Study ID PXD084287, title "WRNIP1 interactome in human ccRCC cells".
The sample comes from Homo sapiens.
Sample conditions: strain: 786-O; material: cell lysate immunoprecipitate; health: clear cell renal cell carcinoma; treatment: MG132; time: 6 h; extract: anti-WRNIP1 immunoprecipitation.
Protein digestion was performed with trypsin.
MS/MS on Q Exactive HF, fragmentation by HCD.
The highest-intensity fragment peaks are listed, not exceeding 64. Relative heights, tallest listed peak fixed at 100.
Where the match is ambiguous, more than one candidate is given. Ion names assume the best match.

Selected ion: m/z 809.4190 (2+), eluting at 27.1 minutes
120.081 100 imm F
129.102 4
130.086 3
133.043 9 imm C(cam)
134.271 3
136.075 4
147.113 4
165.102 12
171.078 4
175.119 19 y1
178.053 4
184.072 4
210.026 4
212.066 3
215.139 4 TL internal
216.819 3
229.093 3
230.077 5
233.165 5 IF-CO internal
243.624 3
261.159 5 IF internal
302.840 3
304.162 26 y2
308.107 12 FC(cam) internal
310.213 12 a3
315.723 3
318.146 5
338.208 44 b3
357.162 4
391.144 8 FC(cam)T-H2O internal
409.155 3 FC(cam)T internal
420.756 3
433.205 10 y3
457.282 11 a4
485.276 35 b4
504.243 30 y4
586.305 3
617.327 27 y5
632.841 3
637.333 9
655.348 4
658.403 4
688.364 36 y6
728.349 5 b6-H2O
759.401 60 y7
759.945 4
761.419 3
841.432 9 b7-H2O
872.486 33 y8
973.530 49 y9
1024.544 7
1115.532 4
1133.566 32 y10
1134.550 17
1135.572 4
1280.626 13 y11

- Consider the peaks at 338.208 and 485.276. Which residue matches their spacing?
  The spacing comes out at 147.068. That corresponds to phenylalanine (F), residue mass 147.068.

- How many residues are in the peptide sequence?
  The peptide has 14 residues.

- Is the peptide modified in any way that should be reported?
  Yes. Modification(s): cyclisation to pyroglutamate on the N-terminus and carbamidomethylation on C5.

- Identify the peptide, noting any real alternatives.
  (pyro)-QLIFC(cam)TLAALAEER
Probability correct: 99%
Other contenders: none in contention

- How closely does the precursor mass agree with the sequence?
  m/z calculated: 809.4189. Resulting error: +0.1 ppm.